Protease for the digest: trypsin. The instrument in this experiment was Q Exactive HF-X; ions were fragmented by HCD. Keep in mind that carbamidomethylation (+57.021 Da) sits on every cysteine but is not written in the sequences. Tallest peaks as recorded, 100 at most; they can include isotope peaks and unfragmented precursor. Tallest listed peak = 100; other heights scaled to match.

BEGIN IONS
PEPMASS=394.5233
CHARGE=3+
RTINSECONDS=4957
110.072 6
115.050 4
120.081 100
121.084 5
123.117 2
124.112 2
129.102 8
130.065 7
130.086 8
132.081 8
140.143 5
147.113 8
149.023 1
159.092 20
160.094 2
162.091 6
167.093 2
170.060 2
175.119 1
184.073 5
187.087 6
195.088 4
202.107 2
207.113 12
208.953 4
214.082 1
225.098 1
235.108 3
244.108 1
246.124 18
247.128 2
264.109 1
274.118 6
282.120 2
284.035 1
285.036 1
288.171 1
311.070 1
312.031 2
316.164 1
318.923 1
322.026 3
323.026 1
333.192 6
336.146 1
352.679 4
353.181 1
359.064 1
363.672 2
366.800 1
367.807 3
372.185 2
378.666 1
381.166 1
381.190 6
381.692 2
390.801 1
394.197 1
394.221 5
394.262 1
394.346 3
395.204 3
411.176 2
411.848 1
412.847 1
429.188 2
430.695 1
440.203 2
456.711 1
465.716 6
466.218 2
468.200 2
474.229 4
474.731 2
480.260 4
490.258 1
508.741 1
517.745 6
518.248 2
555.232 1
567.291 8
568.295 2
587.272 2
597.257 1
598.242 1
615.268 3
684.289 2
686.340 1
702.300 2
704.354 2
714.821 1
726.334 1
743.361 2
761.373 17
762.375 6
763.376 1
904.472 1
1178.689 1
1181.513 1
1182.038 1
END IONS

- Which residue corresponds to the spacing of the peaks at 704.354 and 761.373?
  Subtraction gives 57.019, which matches the residue mass of glycine (G) (57.021).

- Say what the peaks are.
  y1 +K at 147.113; y2 +W at 333.192; y3 +F at 480.260; y4 +S at 567.291; y5 +H at 704.354; y5^2 at 352.679; y6 +G at 761.373; y6^2 at 381.190; y7^2 +W at 474.229; y8^2 +S at 517.745; b2 +FS at 235.108; b5 +WGH at 615.268; b6 +S at 702.300; y1-H2O at 129.102; y1-NH3 at 130.086; y2-NH3 at 316.164; y5-H2O at 686.340; y6-H2O at 743.361; y6-H2O^2 at 372.185; y7-NH3^2 at 465.716; y8-H2O^2 at 508.741; b5-H2O at 597.257; b6-H2O at 684.289; a2 at 207.113; a5 at 587.272; internal GH-CO at 167.093; internal GH at 195.088; internal HS at 225.098; internal WG at 244.108; internal SW-CO at 246.124; internal GHS-H2O at 264.109; internal SW at 274.118; internal GHS at 282.120; internal WGH at 381.166; internal GHSF at 429.188; internal SWGH at 468.200; imm. H at 110.072; imm. F at 120.081; imm. W at 159.092; imm. F isotope at 121.084; imm. W isotope at 160.094; internal SW-CO isotope at 247.128; y5^2 isotope at 353.181; y6^2 isotope at 381.692; y7-NH3^2 isotope at 466.218; y7^2 isotope at 474.731; y8^2 isotope at 518.248; y4 isotope at 568.295; y6 isotope at 762.375; y6 2nd isotope at 763.376

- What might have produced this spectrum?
    FSWGHSFWK 0.99

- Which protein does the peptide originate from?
  18S rRNA aminocarboxypropyltransferase (TSR3, A0A0F7SPN3), residues 233 to 241.